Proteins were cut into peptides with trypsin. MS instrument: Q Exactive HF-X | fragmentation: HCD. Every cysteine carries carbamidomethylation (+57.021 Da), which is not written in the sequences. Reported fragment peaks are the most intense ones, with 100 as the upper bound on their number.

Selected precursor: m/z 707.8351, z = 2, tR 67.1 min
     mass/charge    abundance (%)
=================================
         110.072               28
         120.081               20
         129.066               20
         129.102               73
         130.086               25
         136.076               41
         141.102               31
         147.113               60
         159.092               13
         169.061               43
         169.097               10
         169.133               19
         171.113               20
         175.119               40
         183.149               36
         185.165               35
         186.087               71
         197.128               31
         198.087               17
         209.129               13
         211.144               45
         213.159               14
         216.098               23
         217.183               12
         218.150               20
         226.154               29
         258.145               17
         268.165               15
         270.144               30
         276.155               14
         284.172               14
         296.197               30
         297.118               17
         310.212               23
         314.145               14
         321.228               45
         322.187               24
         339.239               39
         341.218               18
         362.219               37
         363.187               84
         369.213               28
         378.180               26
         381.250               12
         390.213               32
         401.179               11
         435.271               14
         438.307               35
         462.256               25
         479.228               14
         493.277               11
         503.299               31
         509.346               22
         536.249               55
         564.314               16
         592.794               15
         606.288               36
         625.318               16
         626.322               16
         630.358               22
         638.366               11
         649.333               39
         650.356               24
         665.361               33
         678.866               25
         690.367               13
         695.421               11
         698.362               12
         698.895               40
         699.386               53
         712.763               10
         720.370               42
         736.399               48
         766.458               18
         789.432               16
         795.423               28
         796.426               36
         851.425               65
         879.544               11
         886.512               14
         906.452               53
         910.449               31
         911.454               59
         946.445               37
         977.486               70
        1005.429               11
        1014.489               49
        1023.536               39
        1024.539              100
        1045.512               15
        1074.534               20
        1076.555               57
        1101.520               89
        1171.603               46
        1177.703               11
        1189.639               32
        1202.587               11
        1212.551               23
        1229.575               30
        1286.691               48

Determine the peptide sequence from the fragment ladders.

Precursor (2+) at m/z 707.8351: neutral mass 1413.656 Da.

y series, C-terminal end first, starting from the mass of water plus a proton (19.018):
y1 175.119: +156.101 = R
y2 322.187: +147.068 = F
y3 435.271: +113.084 = L/I
y4 564.314: +129.043 = E
y5 665.361: +101.047 = T
y6 736.399: +71.038 = A
y7 851.425: +115.026 = D
y8 1014.489: +163.064 = Y
y9 1101.520: +87.031 = S
y10 1229.575: +128.055 = Q
Last y ion to whole peptide (MH+): 185.09 = possibly A + N, or G + Q

b series, reading in from the N-terminus, initial value a proton (1.007):
b2 186.087: +185.080 = possibly A + N, or G + Q
b3 314.145: +128.058 = Q
b4 401.179: +87.034 = S

Sequence with mass gaps: [185.080]QSYDATELFR. Read L as L or I.

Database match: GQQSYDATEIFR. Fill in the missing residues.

185.080 = GQ (calculated 185.080)
Calculated mass 1413.652 Da; observed 1413.656 Da.

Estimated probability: 99%
Peaks accounted for: 175.119 -> y1, 322.187 -> y2, 435.271 -> y3, 564.314 -> y4, 665.361 -> y5, 736.399 -> y6, 851.425 -> y7, 1014.489 -> y8, 1101.520 -> y9, 1229.575 -> y10, 186.087 -> b2, 314.145 -> b3, 401.179 -> b4, 1212.551 -> y10-NH3, 606.288 -> y10-H2O++, 169.061 -> b2-NH3, 297.118 -> b3-NH3, 120.081 -> imm. F, 136.076 -> imm. Y
Probable co-eluting peptide: KPIVAWAIGTCAK/2 at m/z 707.90, with 147.113 -> y1, 218.150 -> y2, 226.154 -> b2, 339.239 -> b3, 378.180 -> y3, 438.307 -> b4, 479.228 -> y4, 509.346 -> b5, 536.249 -> y5, 649.333 -> y6, 695.421 -> b6, 720.370 -> y7, 766.458 -> b7, 879.544 -> b8, 906.452 -> y8, 977.486 -> y9, 1076.555 -> y10, 1189.639 -> y11, 1286.691 -> y12